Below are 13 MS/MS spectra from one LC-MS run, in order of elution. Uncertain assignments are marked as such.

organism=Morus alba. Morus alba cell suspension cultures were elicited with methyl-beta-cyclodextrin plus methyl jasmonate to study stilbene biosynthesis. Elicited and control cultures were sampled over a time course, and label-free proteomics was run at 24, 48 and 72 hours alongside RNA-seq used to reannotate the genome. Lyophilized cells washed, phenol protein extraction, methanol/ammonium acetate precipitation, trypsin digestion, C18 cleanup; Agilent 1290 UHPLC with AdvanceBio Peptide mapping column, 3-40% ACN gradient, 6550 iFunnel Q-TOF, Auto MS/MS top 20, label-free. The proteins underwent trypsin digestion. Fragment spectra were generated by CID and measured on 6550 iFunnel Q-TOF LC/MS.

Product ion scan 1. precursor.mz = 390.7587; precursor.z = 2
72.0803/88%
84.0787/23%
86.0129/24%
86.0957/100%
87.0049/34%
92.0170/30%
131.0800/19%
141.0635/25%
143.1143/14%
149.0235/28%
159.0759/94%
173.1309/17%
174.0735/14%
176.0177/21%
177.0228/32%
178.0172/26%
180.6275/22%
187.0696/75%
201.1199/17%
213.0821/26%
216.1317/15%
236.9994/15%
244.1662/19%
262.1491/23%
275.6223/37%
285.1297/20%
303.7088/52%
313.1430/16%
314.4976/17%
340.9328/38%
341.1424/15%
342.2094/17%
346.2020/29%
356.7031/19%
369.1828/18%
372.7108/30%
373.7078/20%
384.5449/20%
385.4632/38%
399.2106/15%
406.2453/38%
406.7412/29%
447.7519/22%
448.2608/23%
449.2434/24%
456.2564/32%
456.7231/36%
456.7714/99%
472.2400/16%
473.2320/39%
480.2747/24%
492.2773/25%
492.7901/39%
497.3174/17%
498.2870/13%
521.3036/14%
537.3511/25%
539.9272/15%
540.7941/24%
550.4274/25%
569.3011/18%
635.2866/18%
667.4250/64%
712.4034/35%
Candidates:
* LGRIPPK [65%]
* none of these [35%]
Ions assigned: 244.1662 y2, 667.4250 y6, 537.3511 b5, 86.0957 L/I immonium

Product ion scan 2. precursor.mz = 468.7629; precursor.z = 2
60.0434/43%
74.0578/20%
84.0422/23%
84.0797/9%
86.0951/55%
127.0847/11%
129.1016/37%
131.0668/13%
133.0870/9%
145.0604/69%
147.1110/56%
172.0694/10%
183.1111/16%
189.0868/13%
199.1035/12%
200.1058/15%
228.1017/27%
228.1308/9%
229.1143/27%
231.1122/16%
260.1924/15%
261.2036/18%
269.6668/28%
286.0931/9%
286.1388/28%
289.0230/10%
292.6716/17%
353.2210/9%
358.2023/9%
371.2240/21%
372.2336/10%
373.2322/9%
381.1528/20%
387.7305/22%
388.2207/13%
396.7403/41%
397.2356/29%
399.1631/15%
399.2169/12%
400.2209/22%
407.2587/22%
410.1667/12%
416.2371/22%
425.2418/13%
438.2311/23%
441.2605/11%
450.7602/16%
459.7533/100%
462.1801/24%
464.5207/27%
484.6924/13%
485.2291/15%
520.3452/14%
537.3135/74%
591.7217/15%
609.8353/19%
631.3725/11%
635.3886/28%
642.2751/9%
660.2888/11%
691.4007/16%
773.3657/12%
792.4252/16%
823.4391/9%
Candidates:
* SGTGNIFIK [99%]
Chemical formula: C42H69N11O13 | Matched intensity: 47% | Residues the ladder does not order: G4-N5
Ions assigned: 147.1110 y1, 260.1924 y2, 407.2587 y3, 520.3452 y4, 691.4007 y6, 396.7403 y7++, 425.2418 y8++, 145.0604 b2, 129.1016 y1-H2O, 387.7305 y7-H2O++, 388.2207 y7-NH3++, 416.2371 y8-H2O++, 228.1017 b3-H2O, 399.1631 b5-H2O, 660.2888 b7-NH3, 773.3657 b8-NH3, 60.0434 a1, 459.7533 precursor-H2O++, 172.0694 internal GN, 228.1308 internal NI, 74.0578 T immonium, 84.0797 K-NH3 immonium, 86.0951 L/I immonium

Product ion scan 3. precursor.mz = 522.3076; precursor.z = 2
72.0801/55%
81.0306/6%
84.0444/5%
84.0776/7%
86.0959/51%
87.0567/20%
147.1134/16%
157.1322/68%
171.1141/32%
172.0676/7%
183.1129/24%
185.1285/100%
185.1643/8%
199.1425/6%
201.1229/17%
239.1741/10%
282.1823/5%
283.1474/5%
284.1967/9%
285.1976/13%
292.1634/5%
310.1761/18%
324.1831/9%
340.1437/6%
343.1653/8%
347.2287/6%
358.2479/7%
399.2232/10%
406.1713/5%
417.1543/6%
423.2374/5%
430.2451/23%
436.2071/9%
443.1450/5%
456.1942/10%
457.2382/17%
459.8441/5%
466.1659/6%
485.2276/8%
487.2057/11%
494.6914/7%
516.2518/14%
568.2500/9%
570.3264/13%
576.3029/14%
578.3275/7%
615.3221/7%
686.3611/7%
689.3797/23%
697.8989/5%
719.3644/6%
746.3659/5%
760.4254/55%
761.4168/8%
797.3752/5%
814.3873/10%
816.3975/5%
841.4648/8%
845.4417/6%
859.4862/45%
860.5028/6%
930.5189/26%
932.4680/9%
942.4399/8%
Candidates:
* LAVAINDLSK [99%]
Chemical formula: C46H82N12O15 | Matched intensity: 62% | Residues the ladder does not order: N6-D7, L8-S9
Ions assigned: 147.1134 y1, 347.2287 y3, 576.3029 y5, 689.3797 y6, 760.4254 y7, 859.4862 y8, 430.2451 y8++, 930.5189 y9, 185.1285 b2, 284.1967 b3, 841.4648 y8-H2O, 157.1322 a2, 171.1141 internal AV, 183.1129 internal LS-H2O, 201.1229 internal LS, 72.0801 V immonium, 86.0959 L/I immonium, 87.0567 N immonium

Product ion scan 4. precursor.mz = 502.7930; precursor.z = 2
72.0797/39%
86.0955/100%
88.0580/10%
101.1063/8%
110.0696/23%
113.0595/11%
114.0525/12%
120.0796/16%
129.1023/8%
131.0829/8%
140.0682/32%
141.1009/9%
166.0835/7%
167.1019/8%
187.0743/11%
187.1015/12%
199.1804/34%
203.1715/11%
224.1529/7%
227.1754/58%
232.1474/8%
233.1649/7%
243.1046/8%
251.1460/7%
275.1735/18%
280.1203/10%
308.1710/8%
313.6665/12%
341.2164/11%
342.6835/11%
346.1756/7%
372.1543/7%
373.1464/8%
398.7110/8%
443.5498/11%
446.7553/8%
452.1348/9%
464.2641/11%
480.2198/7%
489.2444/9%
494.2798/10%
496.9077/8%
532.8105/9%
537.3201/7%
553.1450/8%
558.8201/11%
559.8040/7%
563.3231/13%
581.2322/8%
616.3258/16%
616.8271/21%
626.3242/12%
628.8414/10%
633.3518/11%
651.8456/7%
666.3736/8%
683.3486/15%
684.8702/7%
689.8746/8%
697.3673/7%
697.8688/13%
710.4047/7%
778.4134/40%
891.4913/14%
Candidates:
* LLNQEIFK [90%]
Chemical formula: C47H77N11O13 | Matched intensity: 35% | Residues the ladder does not order: Q4-K8
Ions assigned: 778.4134 y6, 891.4913 y7, 227.1754 b2, 341.2164 b3, 129.1023 y1-H2O, 199.1804 a2, 494.2798 precursor-NH3++, 372.1543 internal NQE, 86.0955 L/I immonium, 101.1063 K immonium, 120.0796 F immonium

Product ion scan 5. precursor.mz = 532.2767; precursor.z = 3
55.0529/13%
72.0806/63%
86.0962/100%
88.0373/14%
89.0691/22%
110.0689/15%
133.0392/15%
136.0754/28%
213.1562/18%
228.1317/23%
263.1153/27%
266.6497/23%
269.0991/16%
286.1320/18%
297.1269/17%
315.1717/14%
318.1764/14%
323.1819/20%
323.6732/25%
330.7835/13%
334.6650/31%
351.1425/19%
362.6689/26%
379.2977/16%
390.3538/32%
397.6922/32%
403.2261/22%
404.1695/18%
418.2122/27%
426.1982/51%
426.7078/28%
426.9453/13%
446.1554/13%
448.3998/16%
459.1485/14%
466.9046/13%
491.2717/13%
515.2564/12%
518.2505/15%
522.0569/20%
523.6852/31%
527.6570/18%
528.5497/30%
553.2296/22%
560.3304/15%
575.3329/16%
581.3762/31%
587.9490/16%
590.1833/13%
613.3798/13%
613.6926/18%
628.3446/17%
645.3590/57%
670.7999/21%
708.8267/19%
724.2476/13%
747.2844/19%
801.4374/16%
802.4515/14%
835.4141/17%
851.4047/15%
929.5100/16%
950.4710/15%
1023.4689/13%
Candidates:
* HFHMLGAGVIEEVR [90%]
Chemical formula: C71H111N21O19S | Matched intensity: 32% | Residues the ladder does not order: H1-M4, G6-A7, I10-E11, E12-R14
Ions assigned: 403.2261 y3, 645.3590 y5, 323.1819 y5++, 801.4374 y7, 929.5100 y9, 553.2296 b4, 397.6922 b7++, 851.4047 b8, 426.1982 b8++, 950.4710 b9, 72.0806 V immonium, 86.0962 L/I immonium, 110.0689 H immonium

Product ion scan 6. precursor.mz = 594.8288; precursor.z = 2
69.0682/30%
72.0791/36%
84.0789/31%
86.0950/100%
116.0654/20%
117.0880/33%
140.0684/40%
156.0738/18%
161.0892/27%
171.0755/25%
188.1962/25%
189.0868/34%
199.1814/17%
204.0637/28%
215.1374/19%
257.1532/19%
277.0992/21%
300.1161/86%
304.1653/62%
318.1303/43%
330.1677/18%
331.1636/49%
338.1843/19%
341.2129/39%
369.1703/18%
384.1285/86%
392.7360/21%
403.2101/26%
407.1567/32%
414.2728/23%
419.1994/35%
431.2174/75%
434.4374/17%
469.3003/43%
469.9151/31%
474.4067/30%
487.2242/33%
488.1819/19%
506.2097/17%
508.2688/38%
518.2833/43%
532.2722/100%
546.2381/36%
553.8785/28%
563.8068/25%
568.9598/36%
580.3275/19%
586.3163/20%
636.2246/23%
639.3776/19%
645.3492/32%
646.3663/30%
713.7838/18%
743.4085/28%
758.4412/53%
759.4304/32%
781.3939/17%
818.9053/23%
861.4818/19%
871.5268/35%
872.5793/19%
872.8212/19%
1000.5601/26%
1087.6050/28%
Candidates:
* TSEILLLDER [99%]
Chemical formula: C51H89N13O19 | Matched intensity: 39% | Residues the ladder does not order: L7-D8, E9-R10
Ions assigned: 304.1653 y2, 532.2722 y4, 645.3492 y5, 758.4412 y6, 871.5268 y7, 1000.5601 y8, 1087.6050 y9, 189.0868 b2, 318.1303 b3, 431.2174 b4, 171.0755 b2-H2O, 300.1161 b3-H2O, 639.3776 b6-H2O, 161.0892 a2, 586.3163 precursor-NH3++, 330.1677 internal SEI, 469.3003 internal EILL, 86.0950 L/I immonium

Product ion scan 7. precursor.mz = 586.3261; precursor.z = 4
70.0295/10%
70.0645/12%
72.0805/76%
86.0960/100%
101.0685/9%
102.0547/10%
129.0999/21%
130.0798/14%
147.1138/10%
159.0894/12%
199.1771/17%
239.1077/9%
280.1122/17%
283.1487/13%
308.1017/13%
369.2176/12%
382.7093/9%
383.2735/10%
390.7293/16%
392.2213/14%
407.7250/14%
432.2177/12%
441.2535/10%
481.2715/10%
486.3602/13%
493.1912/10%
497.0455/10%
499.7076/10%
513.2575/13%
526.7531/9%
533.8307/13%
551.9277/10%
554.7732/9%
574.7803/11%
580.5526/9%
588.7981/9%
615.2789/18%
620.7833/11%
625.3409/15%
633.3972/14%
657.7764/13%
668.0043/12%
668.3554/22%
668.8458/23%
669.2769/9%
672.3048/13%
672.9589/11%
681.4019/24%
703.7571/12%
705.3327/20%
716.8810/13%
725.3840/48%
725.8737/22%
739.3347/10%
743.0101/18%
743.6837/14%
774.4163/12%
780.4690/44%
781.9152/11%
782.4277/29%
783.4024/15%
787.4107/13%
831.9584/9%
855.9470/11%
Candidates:
* IRLPSNVLNSPEKDFVISSVK [90%]
Chemical formula: C105H176N28O32 | Matched intensity: 41% | Residues the ladder does not order: I1-L3, P4-N6, S10-D14, V16-V20
Ions assigned: 147.1138 y1, 668.3554 y12++, 725.3840 y13++, 781.9152 y14++, 383.2735 b3, 681.4019 b6, 780.4690 b7, 782.4277 b14++, 855.9470 b15++, 129.0999 y1-H2O, 716.8810 y13-NH3++, 70.0645 P immonium, 72.0805 V immonium, 86.0960 L/I immonium, 102.0547 E immonium

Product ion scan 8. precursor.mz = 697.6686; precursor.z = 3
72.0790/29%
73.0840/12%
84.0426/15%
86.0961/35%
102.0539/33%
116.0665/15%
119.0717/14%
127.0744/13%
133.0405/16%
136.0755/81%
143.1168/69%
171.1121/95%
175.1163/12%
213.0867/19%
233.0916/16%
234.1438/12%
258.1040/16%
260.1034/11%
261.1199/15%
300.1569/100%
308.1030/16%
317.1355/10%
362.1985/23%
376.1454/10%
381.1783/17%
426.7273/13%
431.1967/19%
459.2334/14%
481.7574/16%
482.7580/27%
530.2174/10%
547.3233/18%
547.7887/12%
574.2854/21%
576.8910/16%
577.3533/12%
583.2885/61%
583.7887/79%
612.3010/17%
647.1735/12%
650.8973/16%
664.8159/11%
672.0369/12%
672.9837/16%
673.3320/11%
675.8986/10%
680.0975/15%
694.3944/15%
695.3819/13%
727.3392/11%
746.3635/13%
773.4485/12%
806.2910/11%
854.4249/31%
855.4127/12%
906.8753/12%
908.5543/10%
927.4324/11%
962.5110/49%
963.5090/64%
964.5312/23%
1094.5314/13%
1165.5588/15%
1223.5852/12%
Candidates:
* TSC[+57.0215]VTTLYPDVC[+57.0215]FTALSR [90%]
Chemical formula: C90H143N23O30S2 | Matched intensity: 28% | Residues the ladder does not order: T1-L7, P9-V11, T14-S17
Ions assigned: 175.1163 y1, 547.3233 y5, 694.3944 y6, 854.4249 y7, 1165.5588 y10, 583.2885 y10++, 664.8159 y11++, 574.2854 y10-H2O++, 72.0790 V immonium, 86.0961 L/I immonium, 136.0755 Y immonium, 583.7887 y10++ 13C

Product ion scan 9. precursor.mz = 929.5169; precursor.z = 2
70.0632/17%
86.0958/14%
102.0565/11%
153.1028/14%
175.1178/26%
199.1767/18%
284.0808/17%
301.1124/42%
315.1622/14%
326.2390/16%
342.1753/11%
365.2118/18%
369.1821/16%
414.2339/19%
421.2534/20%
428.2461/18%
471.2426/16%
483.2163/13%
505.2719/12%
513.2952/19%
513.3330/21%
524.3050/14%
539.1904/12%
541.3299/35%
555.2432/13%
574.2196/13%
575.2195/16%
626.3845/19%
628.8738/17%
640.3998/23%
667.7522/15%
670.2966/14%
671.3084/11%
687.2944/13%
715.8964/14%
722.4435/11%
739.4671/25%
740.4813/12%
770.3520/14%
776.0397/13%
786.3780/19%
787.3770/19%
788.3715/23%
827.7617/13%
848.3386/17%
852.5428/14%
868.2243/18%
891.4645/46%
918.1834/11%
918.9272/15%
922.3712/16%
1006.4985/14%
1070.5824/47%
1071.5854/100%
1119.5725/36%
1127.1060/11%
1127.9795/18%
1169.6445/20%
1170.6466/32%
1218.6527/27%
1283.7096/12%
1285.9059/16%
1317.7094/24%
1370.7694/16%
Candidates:
* LLSNLVVLDGEGNLFVR [90%]
Chemical formula: C84H140N22O25 | Matched intensity: 36% | Residues the ladder does not order: L1-N4, G10-L14, F15-V16
Ions assigned: 175.1178 y1, 421.2534 y3, 891.4645 y8, 1006.4985 y9, 1119.5725 y10, 1317.7094 y12, 715.8964 y13++, 428.2461 b4, 541.3299 b5, 640.3998 b6, 739.4671 b7, 852.5428 b8, 524.3050 b5-NH3, 722.4435 b7-NH3, 199.1767 a2, 513.3330 a5, 301.1124 internal EGN, 315.1622 internal LSN, 414.2339 internal SNLV, 86.0958 L/I immonium

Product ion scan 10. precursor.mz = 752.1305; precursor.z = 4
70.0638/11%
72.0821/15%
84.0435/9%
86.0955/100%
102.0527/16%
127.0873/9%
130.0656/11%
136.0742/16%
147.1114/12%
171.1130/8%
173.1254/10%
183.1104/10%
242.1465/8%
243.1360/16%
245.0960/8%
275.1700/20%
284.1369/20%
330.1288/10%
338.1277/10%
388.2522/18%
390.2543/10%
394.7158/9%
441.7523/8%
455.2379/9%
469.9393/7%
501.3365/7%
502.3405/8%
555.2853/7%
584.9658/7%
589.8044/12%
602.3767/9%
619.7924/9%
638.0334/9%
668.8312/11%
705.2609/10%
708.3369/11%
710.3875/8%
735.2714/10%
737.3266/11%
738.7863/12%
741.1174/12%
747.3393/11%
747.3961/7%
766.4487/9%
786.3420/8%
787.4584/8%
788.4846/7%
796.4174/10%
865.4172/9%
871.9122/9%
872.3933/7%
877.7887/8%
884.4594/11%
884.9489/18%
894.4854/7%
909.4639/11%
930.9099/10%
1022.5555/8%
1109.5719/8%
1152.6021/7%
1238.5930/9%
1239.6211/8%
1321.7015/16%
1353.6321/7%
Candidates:
* IFSHPDVIAEEPWYGIEQEYTLLQK [90%]
Chemical formula: C141H205N31O42 | Matched intensity: 43% | Residues the ladder does not order: I1-I8, A9-E10, P12-Y14, G15-E17, E19-Y20
Ions assigned: 147.1114 y1, 275.1700 y2, 388.2522 y3, 501.3365 y4, 602.3767 y5, 894.4854 y7, 1022.5555 y8, 1321.7015 y11, 884.4594 y14++, 909.4639 b8, 455.2379 b8++, 1109.5719 b10, 555.2853 b10++, 1238.5930 b11, 619.7924 b11++, 330.1288 internal AEE, 70.0638 P immonium, 72.0821 V immonium, 84.0435 E-H2O immonium, 86.0955 L/I immonium, 136.0742 Y immonium

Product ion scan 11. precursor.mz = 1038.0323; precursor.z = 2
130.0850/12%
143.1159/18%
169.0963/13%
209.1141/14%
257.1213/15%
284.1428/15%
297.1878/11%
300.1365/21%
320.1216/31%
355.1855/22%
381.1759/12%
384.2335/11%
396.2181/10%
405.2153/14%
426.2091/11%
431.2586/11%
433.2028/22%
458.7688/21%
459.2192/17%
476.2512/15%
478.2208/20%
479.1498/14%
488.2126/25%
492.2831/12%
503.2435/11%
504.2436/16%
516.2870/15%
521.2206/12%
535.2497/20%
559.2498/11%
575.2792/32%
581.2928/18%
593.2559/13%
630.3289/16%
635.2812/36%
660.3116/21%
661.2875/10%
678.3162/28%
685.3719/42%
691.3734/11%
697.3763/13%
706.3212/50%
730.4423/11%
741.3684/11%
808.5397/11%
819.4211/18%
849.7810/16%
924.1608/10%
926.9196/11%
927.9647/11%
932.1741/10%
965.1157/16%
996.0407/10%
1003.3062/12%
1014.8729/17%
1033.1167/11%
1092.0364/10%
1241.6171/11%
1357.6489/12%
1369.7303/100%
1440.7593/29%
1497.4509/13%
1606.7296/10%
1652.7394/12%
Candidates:
* FDGIAMAPPDPILGVSEAFK [90%]
Chemical formula: C96H147N21O28S | Matched intensity: 36% | Residues the ladder does not order: F1-G3, P8-V15, S16-K20
Ions assigned: 581.2928 y5, 1369.7303 y13, 685.3719 y13++, 1440.7593 y14, 320.1216 b3, 433.2028 b4, 504.2436 b5, 635.2812 b6, 706.3212 b7, 130.0850 y1-NH3, 476.2512 y4-H2O, 300.1365 internal MAP, 381.1759 internal APPD

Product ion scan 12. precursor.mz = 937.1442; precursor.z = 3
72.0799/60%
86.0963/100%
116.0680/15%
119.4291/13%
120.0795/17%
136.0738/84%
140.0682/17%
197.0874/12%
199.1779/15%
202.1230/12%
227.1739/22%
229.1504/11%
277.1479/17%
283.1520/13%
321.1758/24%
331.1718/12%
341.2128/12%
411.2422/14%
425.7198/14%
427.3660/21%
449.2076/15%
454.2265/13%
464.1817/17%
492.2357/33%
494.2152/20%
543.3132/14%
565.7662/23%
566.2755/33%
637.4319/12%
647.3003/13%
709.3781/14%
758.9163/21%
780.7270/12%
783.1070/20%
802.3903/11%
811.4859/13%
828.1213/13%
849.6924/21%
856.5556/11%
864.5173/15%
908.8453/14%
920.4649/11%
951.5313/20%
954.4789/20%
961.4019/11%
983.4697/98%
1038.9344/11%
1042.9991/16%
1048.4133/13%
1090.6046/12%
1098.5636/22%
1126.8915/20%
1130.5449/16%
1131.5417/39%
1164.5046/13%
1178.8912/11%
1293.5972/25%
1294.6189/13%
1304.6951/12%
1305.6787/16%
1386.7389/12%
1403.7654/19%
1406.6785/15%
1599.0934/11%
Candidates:
* LLSSPVTLASYGDVLYFPSYDTVSSK [90%]
Chemical formula: C130H197N27O42 | Matched intensity: 47% | Residues the ladder does not order: S3-L8, A9-D13, P18-V23, S24-K26
Ions assigned: 321.1758 y3, 983.4697 y9, 492.2357 y9++, 1130.5449 y10, 565.7662 y10++, 1293.5972 y11, 647.3003 y11++, 1406.6785 y12, 227.1739 b2, 811.4859 b8, 1304.6951 b13, 1403.7654 b14, 802.3903 y14-NH3++, 864.5173 b9-H2O, 199.1779 a2, 72.0799 V immonium, 86.0963 L/I immonium, 120.0795 F immonium, 136.0738 Y immonium

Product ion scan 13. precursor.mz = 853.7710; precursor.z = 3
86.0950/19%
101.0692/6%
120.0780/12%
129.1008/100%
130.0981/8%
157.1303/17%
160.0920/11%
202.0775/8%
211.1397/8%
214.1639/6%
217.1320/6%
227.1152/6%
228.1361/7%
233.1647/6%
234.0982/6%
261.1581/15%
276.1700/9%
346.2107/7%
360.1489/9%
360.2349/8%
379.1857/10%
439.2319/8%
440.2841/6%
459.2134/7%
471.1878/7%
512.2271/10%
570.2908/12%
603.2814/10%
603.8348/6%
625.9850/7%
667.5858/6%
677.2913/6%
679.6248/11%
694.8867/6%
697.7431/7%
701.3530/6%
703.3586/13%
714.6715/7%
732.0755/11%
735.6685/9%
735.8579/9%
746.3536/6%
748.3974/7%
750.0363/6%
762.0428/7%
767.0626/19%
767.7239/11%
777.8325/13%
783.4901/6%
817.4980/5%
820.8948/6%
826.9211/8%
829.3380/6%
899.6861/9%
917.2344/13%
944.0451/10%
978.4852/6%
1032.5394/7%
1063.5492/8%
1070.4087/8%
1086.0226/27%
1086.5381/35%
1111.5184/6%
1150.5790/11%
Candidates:
* LFKPFDELVVDFKDFDVAASEK [90%]
Chemical formula: C121H179N25O36 | Matched intensity: 31% | Residues the ladder does not order: L1-F2, P4-D6, E7-V9, V10-D16, V17-A18, A19-K22
Ions assigned: 735.8579 y13++, 1086.0226 y19++, 261.1581 b2, 748.3974 b6, 978.4852 b16++, 1063.5492 b18++, 129.1008 y1-H2O, 233.1647 a2, 86.0950 L/I immonium, 120.0780 F immonium